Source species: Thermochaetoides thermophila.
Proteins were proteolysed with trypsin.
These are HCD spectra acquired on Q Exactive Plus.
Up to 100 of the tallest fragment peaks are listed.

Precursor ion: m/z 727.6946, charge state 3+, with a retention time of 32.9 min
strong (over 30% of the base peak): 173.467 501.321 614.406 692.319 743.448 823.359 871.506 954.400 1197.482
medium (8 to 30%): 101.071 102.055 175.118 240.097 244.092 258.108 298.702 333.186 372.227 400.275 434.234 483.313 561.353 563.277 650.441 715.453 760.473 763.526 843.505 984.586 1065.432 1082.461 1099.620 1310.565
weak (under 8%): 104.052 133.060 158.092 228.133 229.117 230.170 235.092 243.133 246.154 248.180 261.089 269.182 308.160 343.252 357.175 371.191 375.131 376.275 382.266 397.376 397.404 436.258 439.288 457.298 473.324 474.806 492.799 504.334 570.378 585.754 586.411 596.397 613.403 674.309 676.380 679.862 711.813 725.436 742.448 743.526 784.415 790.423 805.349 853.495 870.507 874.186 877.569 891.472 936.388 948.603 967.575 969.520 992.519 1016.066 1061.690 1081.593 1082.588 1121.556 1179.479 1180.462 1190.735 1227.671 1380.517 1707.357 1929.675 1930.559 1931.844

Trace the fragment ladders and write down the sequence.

The precursor's neutral mass is 2180.062 Da, given m/z 727.6946 and charge 3+.

The y series is read from the C-terminus and starts from water plus a proton (19.018):
y1 175.118: +156.100 = R
y2 246.154: +71.036 = A
y3 333.186: +87.032 = S
y4 434.234: +101.048 = T
y5 563.277: +129.043 = E
y6 692.319: +129.042 = E
y7 823.359: +131.040 = M
y8 954.400: +131.041 = M
y9 1082.461: +128.061 = Q
y10 1197.482: +115.021 = D
y11 1310.565: +113.083 = L/I
From the end of the y ladder to the whole peptide (MH+): 870.50 = an unresolved gap

b ions read from the N-terminal end; the starting point is a proton (1.007):
b2 400.275: +399.268 = a mass that would fit A + V, or G + L/I, after taking off the terminal +229.16
b3 501.321: +101.046 = T
b4 614.406: +113.085 = L/I
b5 743.448: +129.042 = E
b6 871.506: +128.058 = Q
b7 984.586: +113.080 = L/I
b8 1099.620: +115.034 = D
b9 1227.671: +128.051 = Q

These singly charged ions give only part of the sequence: <gap 399.268>TLEQLDQMMEETSAR. Each L may be isoleucine.

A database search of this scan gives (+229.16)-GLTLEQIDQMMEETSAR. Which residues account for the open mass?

Gap 399.268 -> (+229.16)-GL (399.268)
Whole peptide: calculated 2180.066 Da, measured 2180.062.

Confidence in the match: 99%
Marked peaks: immonium Q = 101.071, immonium E = 102.055, immonium M = 104.052, y_1-17 = 158.092, y_1 = 175.118, int(ID) = 229.117, whole tag = 230.170, int(EQ-18) = 240.097, int(LE) = 243.133, int(DQ) = 244.092, y_2 = 246.154, int(EQ) = 258.108, int(ME) = 261.089, y_3 = 333.186, int(QID) = 357.175, int(LEQ) = 371.191, int(DQM) = 375.131, b_2-18 = 382.266, b_2 = 400.275, y_4 = 434.234, a_3 = 473.324, b_3-18 = 483.313, b_3 = 501.321, y_5 = 563.277, a_4 = 586.411, b_4-18 = 596.397, b_4 = 614.406, y_6-18 = 674.309, y_6 = 692.319, a_5 = 715.453, b_5-18 = 725.436, b_5 = 743.448, y_7-18 = 805.349, y_7 = 823.359, a_6 = 843.505, b_6-18 = 853.495, b_6 = 871.506, y_8-18 = 936.388, y_8 = 954.400, b_7 = 984.586, y_9-17 = 1065.432, y_9 = 1082.461, b_8-17 = 1082.588, b_8 = 1099.620, y_10-18 = 1179.479, y_10-17 = 1180.462, y_10 = 1197.482, b_9 = 1227.671, y_11 = 1310.565